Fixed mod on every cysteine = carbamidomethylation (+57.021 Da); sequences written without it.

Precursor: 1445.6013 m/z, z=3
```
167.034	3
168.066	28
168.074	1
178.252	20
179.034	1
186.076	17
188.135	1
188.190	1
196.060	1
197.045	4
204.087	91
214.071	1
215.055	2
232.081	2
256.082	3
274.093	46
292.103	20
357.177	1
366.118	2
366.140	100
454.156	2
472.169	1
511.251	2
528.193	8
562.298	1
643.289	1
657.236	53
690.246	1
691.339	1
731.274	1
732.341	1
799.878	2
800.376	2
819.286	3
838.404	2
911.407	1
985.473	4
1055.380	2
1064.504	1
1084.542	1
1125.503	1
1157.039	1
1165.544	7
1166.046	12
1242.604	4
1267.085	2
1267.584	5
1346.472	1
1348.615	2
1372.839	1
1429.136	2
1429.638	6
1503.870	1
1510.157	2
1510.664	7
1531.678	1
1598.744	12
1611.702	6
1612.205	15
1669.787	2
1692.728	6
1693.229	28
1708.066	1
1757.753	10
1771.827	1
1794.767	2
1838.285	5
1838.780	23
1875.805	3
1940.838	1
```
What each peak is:
m/z 366.14: HexHexNAc
m/z 204.09: HexNAc
m/z 657.24: HexHexNAcNeuAc
m/z 274.09: NeuAc-H2O
m/z 168.07: HexNAc-2H2O
m/z 292.10: NeuAc
m/z 186.08: HexNAc-H2O
m/z 1598.74: y15+
m/z 1166.05: Y1++ iso1
m/z 528.19: Hex2HexNAc
m/z 1165.54: Y1++
m/z 1510.66: Y5++ iso1
m/z 1429.64: Y4++ iso1
m/z 1267.58: Y2++ iso1
m/z 1242.60: y11+
m/z 985.47: y8+
m/z 1429.14: Y4++
m/z 1267.09: Y2++
m/z 800.38: y15++ iso1
m/z 1510.16: Y5++
m/z 1669.79: y16+
m/z 511.25: b5-H2O+
m/z 838.40: y7+
m/z 799.88: y15++
m/z 562.30: y5+
m/z 357.18: b3+
m/z 1084.54: y9+
m/z 1125.50: b12-NH3+
m/z 691.34: y6+
Peptide: ENLTAPGSDSAVFFEQGTTR plus an N-glycan near 2206 Da; its composition is open, taking the precursor as the M+2 isotope peak
Estimated confidence: 90%

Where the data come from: Sample species: Homo sapiens. Proteolysis: trypsin. Mass spectrometer Orbitrap Fusion Lumos, fragmentation HCD.